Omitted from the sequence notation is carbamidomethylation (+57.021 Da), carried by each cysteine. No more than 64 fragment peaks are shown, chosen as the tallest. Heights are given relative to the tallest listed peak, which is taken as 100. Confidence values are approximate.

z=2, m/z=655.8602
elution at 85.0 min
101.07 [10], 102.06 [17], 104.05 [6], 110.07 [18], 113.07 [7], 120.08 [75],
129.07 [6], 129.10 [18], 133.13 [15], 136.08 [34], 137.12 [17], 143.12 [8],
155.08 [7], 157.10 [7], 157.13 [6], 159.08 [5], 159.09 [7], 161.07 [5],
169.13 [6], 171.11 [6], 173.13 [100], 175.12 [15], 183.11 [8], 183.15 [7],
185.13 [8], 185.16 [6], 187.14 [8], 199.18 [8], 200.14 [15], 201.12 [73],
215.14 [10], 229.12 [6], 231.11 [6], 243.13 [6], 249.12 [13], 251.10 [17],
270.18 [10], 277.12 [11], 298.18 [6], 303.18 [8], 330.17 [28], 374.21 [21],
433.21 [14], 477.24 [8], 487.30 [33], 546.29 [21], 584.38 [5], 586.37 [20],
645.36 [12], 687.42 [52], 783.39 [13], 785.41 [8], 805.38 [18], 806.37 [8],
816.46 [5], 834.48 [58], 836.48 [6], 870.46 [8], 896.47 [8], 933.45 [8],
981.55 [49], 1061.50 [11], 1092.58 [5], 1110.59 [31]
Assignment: SLEFFTVLAQR
Estimated confidence: 0.99
Other possibilities: nothing close
Modified residues: none; Elemental formula: C61H95N15O17; Precursor error: +2.1 ppm; Explained intensity: 62%; Bonds covered: 9 of 10; Source protein: Guanine nucleotide-binding protein-like 3 (GNL3, Q9BVP2); Residues: 361-371; Organism: Homo sapiens; Measured neutral mass: 1309.706 Da
Identified fragments:
mz,ion
101.07,immonium Q
102.06,immonium E
120.08,immonium F
157.13,int. LA-CO
173.13,a2
175.12,y1
183.11,b2-H2O
185.13,int. LA
201.12,b2
215.14,int. LE-CO
231.11,int. FT-H2O
243.13,int. LE
249.12,int. FT
277.12,int. EF
303.18,y2
330.17,b3
374.21,y3
487.30,y4
586.37,y5
687.42,y6
834.48,y7
981.55,y8
1092.58,y9-H2O
1110.59,y9

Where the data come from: Sample species: Homo sapiens. Sample details: extract: whole proteome; method: triplex SILAC (light/medium/heavy), basic reversed-phase fractionation, Q Exactive; silac mix: light lenalidomide 1 uM, medium lenalidomide 10 uM, heavy DMSO; fraction: 04. For these spectra the fragmentation method was HCD.